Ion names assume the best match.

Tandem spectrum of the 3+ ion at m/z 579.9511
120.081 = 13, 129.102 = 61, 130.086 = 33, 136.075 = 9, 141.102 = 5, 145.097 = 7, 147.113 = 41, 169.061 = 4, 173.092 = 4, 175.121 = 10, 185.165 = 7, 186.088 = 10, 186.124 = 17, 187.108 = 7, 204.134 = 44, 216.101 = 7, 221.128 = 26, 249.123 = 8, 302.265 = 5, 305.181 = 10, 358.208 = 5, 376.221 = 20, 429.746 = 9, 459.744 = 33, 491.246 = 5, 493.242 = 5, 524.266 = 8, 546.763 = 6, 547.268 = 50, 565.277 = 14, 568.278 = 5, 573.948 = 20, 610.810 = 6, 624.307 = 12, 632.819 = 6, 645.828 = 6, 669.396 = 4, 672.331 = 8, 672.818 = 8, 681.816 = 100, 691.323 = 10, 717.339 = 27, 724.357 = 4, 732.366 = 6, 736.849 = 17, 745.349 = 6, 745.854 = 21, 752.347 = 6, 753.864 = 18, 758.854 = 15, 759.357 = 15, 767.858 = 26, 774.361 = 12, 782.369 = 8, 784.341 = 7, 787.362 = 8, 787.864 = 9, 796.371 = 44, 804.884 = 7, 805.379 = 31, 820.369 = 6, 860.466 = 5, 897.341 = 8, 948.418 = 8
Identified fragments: 120.081 [immonium F], 129.102 [y1-H2O], 130.086 [y1-NH3], 145.097 [AT-CO internal], 147.113 [y1], 173.092 [AT internal], 186.124 [y2-H2O], 187.108 [y2-NH3], 204.134 [y2], 221.128 [a2], 249.123 [b2], 305.181 [y3], 358.208 [y4-H2O], 376.221 [y4], 459.744 [b7^2+], 491.246 [b4], 524.266 [b8^2+], 573.948 [precursor-H2O^3+], 624.307 [b10^2+], 672.331 [y12-NH3^2+], 672.818 [b11-H2O^2+], 681.816 [b11^2+], 691.323 [y7], 717.339 [b12^2+], 736.849 [y13-NH3^2+], 758.854 [b13-H2O^2+], 759.357 [b13-NH3^2+], 767.858 [b13^2+], 787.362 [b14-H2O^2+], 787.864 [b14-NH3^2+], 796.371 [b14^2+], 820.369 [y8]
Possible identities:
1) TFELRRDEAEDATGK | 99%
Mods: none; Molecular formula: C72H116N22O28; Theoretical neutral mass: 1736.8329 Da; Error: -0.8 ppm; Share of listed intensity explained: 68%; Backbone bonds with an ion: 9 of 14; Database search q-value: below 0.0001; Order not shown by the fragments: T1-F2, E3-L4, R5-D7, A9-E10

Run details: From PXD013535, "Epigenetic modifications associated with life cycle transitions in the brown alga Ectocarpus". Species of origin: Ectocarpus siliculosus. Sample details: strain: Ec32; material: histones from isolated nuclei; extract: acid-extracted histones, SDS-PAGE gel band, protease digest. Proteolytic enzyme: trypsin. Spectra were acquired by HCD fragmentation; the instrument was Q Exactive HF-X.